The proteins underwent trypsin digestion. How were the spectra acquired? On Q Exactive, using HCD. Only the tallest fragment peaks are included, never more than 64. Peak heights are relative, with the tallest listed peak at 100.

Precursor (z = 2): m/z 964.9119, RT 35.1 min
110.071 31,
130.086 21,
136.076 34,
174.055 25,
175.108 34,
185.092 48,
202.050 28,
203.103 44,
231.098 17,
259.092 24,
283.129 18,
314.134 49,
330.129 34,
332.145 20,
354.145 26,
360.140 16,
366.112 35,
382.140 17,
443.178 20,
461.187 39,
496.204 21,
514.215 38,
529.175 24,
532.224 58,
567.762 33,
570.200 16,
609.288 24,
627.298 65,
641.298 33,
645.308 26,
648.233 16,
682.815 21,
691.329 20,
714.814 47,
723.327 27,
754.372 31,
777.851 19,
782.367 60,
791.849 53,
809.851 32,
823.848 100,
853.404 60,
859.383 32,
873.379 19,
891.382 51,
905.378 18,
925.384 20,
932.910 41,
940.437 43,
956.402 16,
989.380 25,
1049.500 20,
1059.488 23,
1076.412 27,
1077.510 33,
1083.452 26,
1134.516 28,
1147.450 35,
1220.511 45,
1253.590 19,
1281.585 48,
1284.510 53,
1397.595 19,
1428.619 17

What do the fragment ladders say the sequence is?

Precursor: m/z 964.9119; charge: 2+; neutral mass: 1927.809 Da.

Start at 19.018 (water plus a proton) and follow the y series from the C-terminus:
y2 283.129: +264.111 = a mass that would fit T + Y
y 648.233: +365.104 = a gap of unknown composition
y 989.380: +341.147 = a gap of unknown composition
y 1076.412: +87.032 = S
y 1147.450: +71.038 = A
y 1284.510: +137.060 = H
y 1397.595: +113.085 = L/I
Beyond the last y ion, up to the whole peptide (MH+): 531.22 = a gap of unknown composition

The b ions, taken from the N-terminus, build up from a proton (1.007):
b2 203.103: +202.096 = a mass that would fit A + M, or T + T
b3 332.145: +129.042 = E
b4 461.187: +129.042 = E
b5 532.224: +71.037 = A
b6 645.308: +113.084 = L/I
b7 782.367: +137.059 = H
b8 853.404: +71.037 = A
b9 940.437: +87.033 = S
b11 1134.516: +194.079 = a mass that would fit G + H
b12 1281.585: +147.069 = F
b13 1428.619: +147.034 = M(+15.99)
Remainder from the last b ion to MH+ minus water: 482.19 = a gap of unknown composition

From b 1428.619, y 283.129 and the neutral mass: 218.08 = a mass that would fit A + M(+15.99), or M + S

From these steps alone: {202.096}EEALHAS{194.079}FM[+15.9949]{218.08}{264.111}. L is written for L/I.

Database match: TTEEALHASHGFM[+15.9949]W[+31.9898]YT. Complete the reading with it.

Gap 202.096 -> TT (202.095)
Gap 194.079 -> HG (194.080)
Gap 218.08 -> W[+31.9898] (218.069)
Gap 264.111 -> YT (264.111)
Calculated mass 1927.805 Da; observed 1927.809 Da.

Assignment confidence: very likely, 90%
Peak identities: 823.848 -> b14^2+, 627.298 -> b6-H2O, 853.404 -> b8, 782.367 -> b7, 532.224 -> b5, 1284.510 -> y10, 314.134 -> b3-H2O, 185.092 -> b2-H2O, 1281.585 -> b12, 714.814 -> b13^2+, 1220.511 -> y10-CH4SO, 203.103 -> b2, 940.437 -> b9, 932.910 -> p-CH4SO^2+, 461.187 -> b4, 514.215 -> b5-H2O, 1147.450 -> y9, 366.112 -> int(M[+15.9949]W[+31.9898]), 175.108 -> a2, 330.129 -> int(EEA), 136.076 -> Y immonium, 567.762 -> b11^2+, 641.298 -> b12^2+, 754.372 -> a7, 110.071 -> H immonium, 1134.516 -> b11, 1076.412 -> y8, 645.308 -> b6, 354.145 -> int(W[+31.9898]Y-CO), 1083.452 -> y9-CH4SO, 989.380 -> y7, 529.175 -> int(M[+15.9949]W[+31.9898]Y), 259.092 -> int(EE), 1059.488 -> b10-H2O, 332.145 -> b3, 443.178 -> b4-H2O, 925.384 -> y7-CH4SO, 1253.590 -> a12, 1397.595 -> y11, 905.378 -> b15^2+, 283.129 -> y2, 382.140 -> int(W[+31.9898]Y), 231.098 -> int(TE), 1428.619 -> b13, 648.233 -> y4, 956.402 -> p-NH3^2+, 570.200 -> int(GFM[+15.9949]W[+31.9898]), 360.140 -> int(TEE)